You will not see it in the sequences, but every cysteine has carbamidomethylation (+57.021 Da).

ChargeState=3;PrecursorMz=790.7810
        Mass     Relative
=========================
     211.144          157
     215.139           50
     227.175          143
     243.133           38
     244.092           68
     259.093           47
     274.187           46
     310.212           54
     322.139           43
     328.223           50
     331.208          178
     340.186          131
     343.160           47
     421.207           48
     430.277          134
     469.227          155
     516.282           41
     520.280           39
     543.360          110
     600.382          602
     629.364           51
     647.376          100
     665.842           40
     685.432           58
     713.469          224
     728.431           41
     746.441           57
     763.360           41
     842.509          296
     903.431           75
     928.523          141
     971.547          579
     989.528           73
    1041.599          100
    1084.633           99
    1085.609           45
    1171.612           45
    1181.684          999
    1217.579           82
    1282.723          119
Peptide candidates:
  LITYGVVAGDVTPIEEIGLVGVR	0.99
Modified residues: none
Theoretical neutral mass: 2369.3206 Da
Explained intensity: 87%
Bond coverage: 16 of 22
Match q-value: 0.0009
Residues the ladder does not order: Y4-V6, A8-D10, V22-R23
Annotation: 274.187 -> y2 +VR, 331.208 -> y3 +G, 430.277 -> y4 +V, 543.360 -> y5 +L, 600.382 -> y6 +G, 713.469 -> y7 +I, 842.509 -> y8 +E, 971.547 -> y9 +E, 1084.633 -> y10 +I, 1181.684 -> y11 +P, 1282.723 -> y12 +T, 227.175 -> b2 +LI, 328.223 -> b3 +T, 647.376 -> b6 +YGV, 746.441 -> b7 +V, 989.528 -> b10 +AGD, 310.212 -> b3-18, 629.364 -> b6-18, 728.431 -> b7-18, 211.144 -> int(PI), 215.139 -> int(IT), 243.133 -> int(IE), 244.092 -> int(AGD), 259.093 -> int(EE), 322.139 -> int(TYG), 340.186 -> int(PIE), 343.160 -> int(VAGD), 421.207 -> int(TYGV), 469.227 -> int(PIEE)

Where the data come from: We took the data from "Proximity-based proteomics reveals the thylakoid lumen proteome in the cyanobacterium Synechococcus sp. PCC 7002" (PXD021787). Organisms in this study: Synechococcus sp. and Picosynechococcus sp. PCC 7002. Sample details: strain: PCC 7002; material: cells; medium: A+ medium, 37 °C, continuous light; treatment: biotin-phenol 2.5 mM 30 min then H2O2 10 mM 1 min (APEX2 labelling); extract: streptavidin enrichment of biotinylated proteins, on-bead trypsin digest. Proteins were cut into peptides with trypsin. Spectra were acquired on Q Exactive HF-X. The software merged each recognised isotope cluster into one peak at charge 1.